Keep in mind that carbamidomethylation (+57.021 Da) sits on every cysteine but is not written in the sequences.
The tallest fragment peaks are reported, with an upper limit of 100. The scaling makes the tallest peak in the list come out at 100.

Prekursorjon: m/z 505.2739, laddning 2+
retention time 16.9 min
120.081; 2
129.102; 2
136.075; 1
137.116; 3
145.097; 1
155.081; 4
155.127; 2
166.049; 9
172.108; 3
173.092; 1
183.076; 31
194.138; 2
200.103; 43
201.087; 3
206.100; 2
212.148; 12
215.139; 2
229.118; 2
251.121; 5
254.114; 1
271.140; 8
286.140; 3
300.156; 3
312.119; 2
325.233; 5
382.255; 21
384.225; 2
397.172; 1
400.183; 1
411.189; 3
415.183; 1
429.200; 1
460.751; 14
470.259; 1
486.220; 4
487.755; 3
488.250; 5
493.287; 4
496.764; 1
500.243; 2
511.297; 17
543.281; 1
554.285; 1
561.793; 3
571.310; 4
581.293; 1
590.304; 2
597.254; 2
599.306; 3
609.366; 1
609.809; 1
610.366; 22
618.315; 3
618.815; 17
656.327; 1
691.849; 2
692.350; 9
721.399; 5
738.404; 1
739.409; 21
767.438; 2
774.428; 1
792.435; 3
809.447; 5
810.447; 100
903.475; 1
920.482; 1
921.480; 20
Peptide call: AQAEVEGLGK[Label:13C(6)15N(2)]
P(correct): 99%
Formula: C36[13C]6H72N10[15N]2O16 | Precursor error: +0.1 ppm | Bonds covered: 8 of 9 | Measured neutral mass: 1008.533 Da | Residues the ladder does not order: A1-Q2
Peak assignments:
m/z 137.116: y(1)-H2O
m/z 155.127: y(1)
m/z 172.108: a(2)
m/z 173.092: AE-CO internal
m/z 183.076: b(2)-NH3
m/z 194.138: y(2)-H2O
m/z 200.103: b(2)
m/z 201.087: AE internal
m/z 212.148: y(2)
m/z 229.118: EV internal
m/z 254.114: b(3)-NH3
m/z 271.140: b(3)
m/z 286.140: VEG internal
m/z 300.156: AEV internal
m/z 325.233: y(3)
m/z 382.255: y(4)
m/z 400.183: b(4)
m/z 415.183: EVEG internal
m/z 429.200: AEVE internal
m/z 460.751: y(9)-H2O(2+)
m/z 493.287: y(5)-H2O
m/z 496.764: prec-NH3(2+)
m/z 511.297: y(5)
m/z 610.366: y(6)
m/z 721.399: y(7)-H2O
m/z 739.409: y(7)
m/z 792.435: y(8)-H2O
m/z 810.447: y(8)
m/z 921.480: y(9)-NH3

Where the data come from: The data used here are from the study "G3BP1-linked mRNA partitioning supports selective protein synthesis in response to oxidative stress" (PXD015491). This one is from Homo sapiens. SILAC (13C6-Arg, D4-Lys); APEX-G3BP1 or empty-vector APEX biotin-tyramide/H2O2 proximity labelling; streptavidin bead pull-down; light and heavy pull-downs mixed; Orbitrap Fusion Lumos LC-MS/MS. Digestion: trypsin. The instrument was Orbitrap Fusion Lumos, and the fragmentation method was HCD.